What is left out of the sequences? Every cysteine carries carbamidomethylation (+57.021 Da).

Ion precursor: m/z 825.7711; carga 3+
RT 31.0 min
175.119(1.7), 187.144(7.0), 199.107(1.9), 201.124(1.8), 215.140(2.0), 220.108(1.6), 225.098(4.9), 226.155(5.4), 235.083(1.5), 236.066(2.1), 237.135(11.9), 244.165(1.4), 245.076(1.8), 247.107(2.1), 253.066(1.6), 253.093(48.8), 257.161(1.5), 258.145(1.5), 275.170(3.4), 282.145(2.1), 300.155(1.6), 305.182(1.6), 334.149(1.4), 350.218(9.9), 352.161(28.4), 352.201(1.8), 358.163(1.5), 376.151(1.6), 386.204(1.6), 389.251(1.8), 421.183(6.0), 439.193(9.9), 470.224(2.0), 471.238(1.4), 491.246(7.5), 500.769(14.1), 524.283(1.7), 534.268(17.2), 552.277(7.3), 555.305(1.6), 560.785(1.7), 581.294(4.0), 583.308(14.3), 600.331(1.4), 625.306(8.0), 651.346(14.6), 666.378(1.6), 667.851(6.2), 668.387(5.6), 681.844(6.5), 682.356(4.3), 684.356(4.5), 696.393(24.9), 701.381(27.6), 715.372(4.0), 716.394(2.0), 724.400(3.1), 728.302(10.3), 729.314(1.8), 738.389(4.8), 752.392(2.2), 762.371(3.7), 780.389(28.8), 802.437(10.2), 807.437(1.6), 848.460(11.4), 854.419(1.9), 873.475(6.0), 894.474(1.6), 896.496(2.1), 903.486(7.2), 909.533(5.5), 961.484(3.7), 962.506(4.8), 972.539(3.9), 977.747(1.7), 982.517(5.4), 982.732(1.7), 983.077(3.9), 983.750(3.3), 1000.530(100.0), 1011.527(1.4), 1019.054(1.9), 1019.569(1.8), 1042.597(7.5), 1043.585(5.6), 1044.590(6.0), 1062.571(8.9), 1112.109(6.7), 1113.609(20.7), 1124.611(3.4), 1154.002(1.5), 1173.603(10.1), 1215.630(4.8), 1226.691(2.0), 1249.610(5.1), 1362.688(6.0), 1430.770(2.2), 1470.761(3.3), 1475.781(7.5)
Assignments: 199.107 -> int. PT | 201.124 -> int. SI | 225.098 -> a2+ | 226.155 -> int. PK | 235.083 -> b2-H2O+ | 237.135 -> int. HV | 245.076 -> int. DE | 253.093 -> b2+ | 257.161 -> y2-H2O+ | 258.145 -> y2-NH3+ | 275.170 -> y2+ | 282.145 -> int. PTT-H2O | 300.155 -> int. PTT | 334.149 -> b3-H2O+ | 352.161 -> b3+ | 358.163 -> int. DEI | 386.204 -> y3-H2O+ | 421.183 -> b4-H2O+ | 439.193 -> b4+ | 470.224 -> int. EPKD | 491.246 -> y4+ | 500.769 -> y9++ | 524.283 -> a5+ | 534.268 -> b5-H2O+ | 552.277 -> b5+ | 560.785 -> b10++ | 583.308 -> int. PKDEI | 625.306 -> b11++ | 651.346 -> b6+ | 681.844 -> b12++ | 684.356 -> y6-NH3+ | 696.393 -> int. PKDEIL | 701.381 -> y6+ | 738.389 -> b13++ | 752.392 -> a7+ | 762.371 -> b7-H2O+ | 780.389 -> b7+ | 802.437 -> y7+ | 848.460 -> y15++ | 982.517 -> y9-H2O+ | 1000.530 -> y9+ | 1019.054 -> y18++ | 1062.571 -> y19++ | 1112.109 -> y20++ | 1113.609 -> y10+ | 1226.691 -> y11+ | 1249.610 -> b11+ | 1362.688 -> b12+ | 1470.761 -> y13+ | 1475.781 -> b13+
Ranking: {"DHVSIVEPKDEILPTTPISEQK": "near certain"}
Elemental formula: C109H179N27O38; Calculated mass: 2474.2904 Da; Precursor error: +0.4 ppm; Explained intensity: 75%; From protein: Small ribosomal subunit protein uS3 (RPS3, P23396); Species: Homo sapiens

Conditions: The sample analysed here came from Homo sapiens. Experimental condition: run type: fraction series; strain: Hep3B; material: cells; health: hepatocellular carcinoma; method: Q Exactive, data-dependent LC-MS/MS; fraction: fraction 1. Tandem mass spectra were obtained by HCD.